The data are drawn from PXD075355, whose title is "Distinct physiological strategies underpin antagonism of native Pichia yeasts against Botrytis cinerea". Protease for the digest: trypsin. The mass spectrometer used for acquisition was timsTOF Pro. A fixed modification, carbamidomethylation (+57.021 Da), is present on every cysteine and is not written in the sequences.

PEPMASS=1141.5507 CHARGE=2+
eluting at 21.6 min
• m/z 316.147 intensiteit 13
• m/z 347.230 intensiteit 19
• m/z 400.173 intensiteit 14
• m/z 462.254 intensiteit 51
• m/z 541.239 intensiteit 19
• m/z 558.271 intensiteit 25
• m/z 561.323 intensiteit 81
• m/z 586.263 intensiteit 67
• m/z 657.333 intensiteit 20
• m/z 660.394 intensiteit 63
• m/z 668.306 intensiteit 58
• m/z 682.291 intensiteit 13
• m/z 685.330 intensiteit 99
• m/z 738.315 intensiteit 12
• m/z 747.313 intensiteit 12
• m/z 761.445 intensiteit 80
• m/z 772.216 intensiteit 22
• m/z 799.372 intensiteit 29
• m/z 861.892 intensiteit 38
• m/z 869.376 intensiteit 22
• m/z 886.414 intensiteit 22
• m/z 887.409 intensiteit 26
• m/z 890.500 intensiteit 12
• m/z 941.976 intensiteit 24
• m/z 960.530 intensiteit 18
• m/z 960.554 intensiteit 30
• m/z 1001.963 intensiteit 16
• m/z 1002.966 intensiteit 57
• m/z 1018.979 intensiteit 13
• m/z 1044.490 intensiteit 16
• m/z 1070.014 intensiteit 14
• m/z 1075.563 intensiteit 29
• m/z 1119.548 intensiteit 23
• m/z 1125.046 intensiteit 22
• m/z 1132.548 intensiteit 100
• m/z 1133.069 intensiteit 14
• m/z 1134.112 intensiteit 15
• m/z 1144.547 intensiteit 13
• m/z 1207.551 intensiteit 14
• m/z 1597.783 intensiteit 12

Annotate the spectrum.
y3 +TVK at 347.230; y4 +D at 462.254; y5 +V at 561.323; y6 +V at 660.394; y7 +T at 761.445; y9 +AQ at 960.530; y10 +D at 1075.563; y15 at 1597.783; y17^2+ +WV at 941.976; b5 at 586.263; b6 +V at 685.330; b7 +N at 799.372; b8 +S at 886.414; b10 +GT at 1044.490; b11 +Y at 1207.551; b6-NH3 at 668.306; b8-NH3 at 869.376; a5 at 558.271; a6 at 657.333; prec-H2O^2+ at 1132.548

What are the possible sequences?
1) VGNEWVNSGTYDAQTVVDTVK, secure

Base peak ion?
The peak at m/z 1132.548 is prec-H2O^2+: the whole peptide after loss of water.

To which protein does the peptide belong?
Cell surface mannoprotein MP65 (BOH78_4862, A0A1V2LFU3, Pichia kudriavzevii), residues 223 to 243 (not unique: other genes encoding it, 3).

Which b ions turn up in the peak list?
b5, b6, b7, b8, b10 and b11.

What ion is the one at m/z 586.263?
At m/z 586.263 the ion is b5, which denotes the first 5 residues (VGNEW), charge 1+.